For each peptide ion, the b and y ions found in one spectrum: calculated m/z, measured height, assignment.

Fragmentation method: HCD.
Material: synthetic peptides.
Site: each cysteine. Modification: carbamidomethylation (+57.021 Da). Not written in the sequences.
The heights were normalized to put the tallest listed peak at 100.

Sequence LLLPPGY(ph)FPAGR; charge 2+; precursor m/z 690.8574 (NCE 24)
227.175	7	b_2+
340.259	2	b_3+
472.705	2	y_8++
521.231	100	y_9++
577.773	7	y_10++
944.403	5	y_8+
1041.455	9	y_9+

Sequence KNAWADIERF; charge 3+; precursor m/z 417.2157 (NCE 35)
166.086	38	y_1+
226.119	8	y_3++
243.145	9	b_2+
250.634	6	b_4++
282.661	6	y_4++
286.153	10	b_5++
314.182	15	b_3+
322.187	28	y_2+
451.230	100	y_3+
500.262	19	b_4+
564.314	51	y_4+
571.299	10	b_5+
679.341	47	y_5+
686.326	20	b_6+
750.378	8	y_6+

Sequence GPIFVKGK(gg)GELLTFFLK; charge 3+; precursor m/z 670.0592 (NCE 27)
147.113	6	y_1+
155.081	57	b_2+
260.197	6	y_2+
268.166	28	b_3+
407.265	4	y_3+
415.234	10	b_4+
471.282	4	b_8++
514.302	8	b_5+
554.334	5	y_4+
564.314	5	b_10++
620.856	6	b_11++
655.381	21	y_5+
677.398	4	b_12++
683.890	6	y_11++
747.938	26	y_12++
768.465	18	y_6+
797.472	44	y_13++
871.006	100	y_14++
874.990	2	b_15++
881.549	12	y_7+
927.548	38	y_15++
941.557	2	b_8+
1010.592	3	y_8+
1067.614	13	y_9+
1127.621	3	b_10+
1366.773	4	y_11+

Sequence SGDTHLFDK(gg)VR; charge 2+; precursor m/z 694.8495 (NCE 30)
175.119	20	y_1+
260.088	12	b_3+
274.187	4	y_2+
361.135	4	b_4+
498.194	39	b_5+
514.785	47	y_7++
516.325	26	y_3+
565.309	36	y_8++
611.278	35	b_6+
622.823	7	y_9++
631.352	23	y_4+
651.333	4	y_10++
758.347	6	b_7+
778.421	100	y_5+
873.374	11	b_8+
891.505	87	y_6+
1028.564	23	y_7+
1214.580	6	b_10+

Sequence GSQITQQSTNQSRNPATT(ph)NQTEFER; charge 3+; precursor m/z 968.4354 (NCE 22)
175.119	12	y_1+
273.119	19	b_3+
386.203	30	b_4+
451.230	18	y_3+
487.251	21	b_5+
580.273	14	y_4+
615.310	8	b_6+
687.290	34	y_11++
743.368	18	b_7+
744.312	11	y_12++
765.866	20	b_14++
809.379	8	y_6+
822.362	17	y_13++
849.911	19	b_16++
865.878	26	y_14++
923.422	22	y_7+
990.942	9	b_18++
1037.453	24	y_17++
1047.964	7	b_19++
1080.969	60	y_18++
1111.993	16	b_20++
1144.998	37	y_19++
1162.517	9	b_21++
1209.027	21	y_20++
1227.038	11	b_22++
1259.551	100	y_21++
1260.582	12	b_12+
1316.093	23	y_22++

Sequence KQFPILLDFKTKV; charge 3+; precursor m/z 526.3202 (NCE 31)
118.086	8	y_1+
246.181	5	y_2+
251.145	9	b_4++
257.161	6	b_2+
307.687	8	b_5++
311.700	35	y_5++
347.229	15	y_3+
364.229	6	b_6++
369.213	14	y_6++
404.229	31	b_3+
425.755	28	y_7++
475.324	16	y_4+
482.297	11	y_8++
501.282	33	b_4+
587.366	28	y_10++
614.366	100	b_5+
622.392	35	y_5+
660.900	31	y_11++
666.390	7	b_11++
724.929	5	y_12++
727.450	74	b_6+
730.437	12	b_12++
737.419	67	y_6+
850.503	55	y_7+
955.561	13	b_8+
963.587	28	y_8+
1173.724	18	y_10+

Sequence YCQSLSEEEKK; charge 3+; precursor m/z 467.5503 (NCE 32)
147.113	27	y_1+
275.208	36	y_2+
324.101	42	b_2+
331.671	4	y_5++
375.187	24	y_6++
404.250	24	y_3+
431.729	4	y_7++
452.160	16	b_3+
475.245	9	y_8++
533.293	33	y_4+
539.192	40	b_4+
539.275	9	y_9++
619.290	36	y_10++
662.336	35	y_5+
749.368	100	y_6+
862.452	15	y_7+
949.484	35	y_8+

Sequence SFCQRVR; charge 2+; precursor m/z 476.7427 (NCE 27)
175.119	100	y_1+
235.108	36	b_2+
274.187	10	y_2+
359.693	25	y_5++
395.138	7	b_3+
430.288	6	y_3+
433.227	19	y_6++
558.347	6	y_4+
679.298	40	b_5+
718.378	18	y_5+
778.366	52	b_6+